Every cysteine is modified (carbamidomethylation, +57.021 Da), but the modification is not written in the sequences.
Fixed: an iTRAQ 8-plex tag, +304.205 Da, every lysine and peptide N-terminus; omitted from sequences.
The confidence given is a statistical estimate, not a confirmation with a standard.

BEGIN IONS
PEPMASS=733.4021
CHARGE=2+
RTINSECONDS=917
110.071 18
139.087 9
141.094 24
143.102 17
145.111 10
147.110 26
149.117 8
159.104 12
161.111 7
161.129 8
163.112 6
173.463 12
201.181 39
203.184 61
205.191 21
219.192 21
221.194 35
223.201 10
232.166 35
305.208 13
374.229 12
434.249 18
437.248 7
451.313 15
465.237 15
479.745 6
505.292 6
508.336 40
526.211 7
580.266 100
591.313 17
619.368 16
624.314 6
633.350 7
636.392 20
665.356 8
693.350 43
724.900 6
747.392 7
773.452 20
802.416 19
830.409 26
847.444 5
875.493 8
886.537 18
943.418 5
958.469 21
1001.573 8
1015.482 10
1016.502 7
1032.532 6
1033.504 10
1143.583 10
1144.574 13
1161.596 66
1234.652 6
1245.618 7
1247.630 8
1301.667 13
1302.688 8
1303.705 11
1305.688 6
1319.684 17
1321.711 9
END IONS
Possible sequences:
1. CDLHQGK	99%
Molecular formula: C48[13C]14H104N18[15N]2O18S | Monoisotopic mass: 1464.7969 Da | Intensity explained: 39% | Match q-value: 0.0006
Fragment assignments: 110.071 imm H; 305.208 tag ion; 437.248 a(1); 451.313 y(1); 465.237 b(1); 479.745 b(5)^2+; 508.336 y(2); 580.266 b(2); 619.368 y(3)-NH3; 636.392 y(3); 665.356 a(3); 693.350 b(3); 724.900 prec-NH3^2+; 773.452 y(4); 802.416 a(4); 830.409 b(4); 886.537 y(5); 958.469 b(5); 1001.573 y(6); 1015.482 b(6)

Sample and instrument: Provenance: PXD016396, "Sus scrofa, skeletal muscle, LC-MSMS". The specimen is from Sus scrofa domesticus. Digestion enzyme: trypsin. The peptide ions were fragmented by HCD; the mass spectrometer was Orbitrap Fusion.